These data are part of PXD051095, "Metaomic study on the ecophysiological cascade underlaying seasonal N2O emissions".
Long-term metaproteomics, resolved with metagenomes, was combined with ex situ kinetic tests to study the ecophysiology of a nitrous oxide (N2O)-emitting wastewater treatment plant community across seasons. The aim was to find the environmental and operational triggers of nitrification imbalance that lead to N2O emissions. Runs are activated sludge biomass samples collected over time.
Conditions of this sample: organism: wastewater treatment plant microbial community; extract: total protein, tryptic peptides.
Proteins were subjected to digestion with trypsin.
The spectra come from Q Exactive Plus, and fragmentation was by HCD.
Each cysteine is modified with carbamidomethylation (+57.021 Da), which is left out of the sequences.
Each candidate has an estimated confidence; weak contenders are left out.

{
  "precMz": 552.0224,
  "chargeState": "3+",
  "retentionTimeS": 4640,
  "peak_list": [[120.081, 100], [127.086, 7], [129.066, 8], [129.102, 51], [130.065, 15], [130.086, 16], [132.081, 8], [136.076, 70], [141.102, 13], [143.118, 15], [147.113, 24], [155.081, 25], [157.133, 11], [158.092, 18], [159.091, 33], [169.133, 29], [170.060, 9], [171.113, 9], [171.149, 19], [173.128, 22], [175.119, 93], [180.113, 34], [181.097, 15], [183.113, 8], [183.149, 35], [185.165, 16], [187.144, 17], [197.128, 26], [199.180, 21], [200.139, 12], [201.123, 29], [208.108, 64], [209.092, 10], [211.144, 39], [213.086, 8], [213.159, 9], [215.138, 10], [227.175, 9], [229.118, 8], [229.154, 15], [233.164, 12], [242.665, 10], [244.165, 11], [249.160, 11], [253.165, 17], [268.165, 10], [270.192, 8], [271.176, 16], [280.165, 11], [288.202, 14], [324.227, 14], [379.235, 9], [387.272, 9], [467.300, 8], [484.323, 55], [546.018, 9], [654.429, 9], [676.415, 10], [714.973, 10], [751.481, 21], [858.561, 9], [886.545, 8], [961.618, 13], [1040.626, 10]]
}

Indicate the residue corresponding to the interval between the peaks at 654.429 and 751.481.
The distance between the peaks is 97.052, which fits the residue mass of proline (P), 97.053.

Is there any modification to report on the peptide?
The answer is no.

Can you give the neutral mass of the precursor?
It comes to 1653.045 Da, via (m/z − 1.00728) × 3.

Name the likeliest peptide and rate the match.
QPVVLRPLPGLPVIR, 0.99

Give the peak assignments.
mz,ion
175.119,y1
208.108,b2-H2O
484.323,y4
751.481,y7
158.092,y1-NH3
271.176,y2-NH3
288.202,y2
961.618,y9
209.092,b2-NH3
714.973,y13^2
1040.626,b10-NH3
268.165,int LPG
242.665,y4^2
676.415,b6-NH3
546.018,parent-H2O^3
387.272,y3
654.429,y6
270.192,y2-H2O
886.545,b8-NH3
467.300,y4-NH3

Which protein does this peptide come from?
Succinate dehydrogenase iron-sulfur subunit (ACCUM_3367, A0A5S4EP79, Candidatus Accumulibacter), residues 96 to 110 (not unique: other genes encoding it, 1).

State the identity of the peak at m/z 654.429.
Ion: y6. m/z: 654.429. Corresponds to the last 6 residues (GLPVIR), charge 1+.

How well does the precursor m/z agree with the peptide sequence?
With a calculated m/z of 552.0224, the error comes to 0.0 ppm.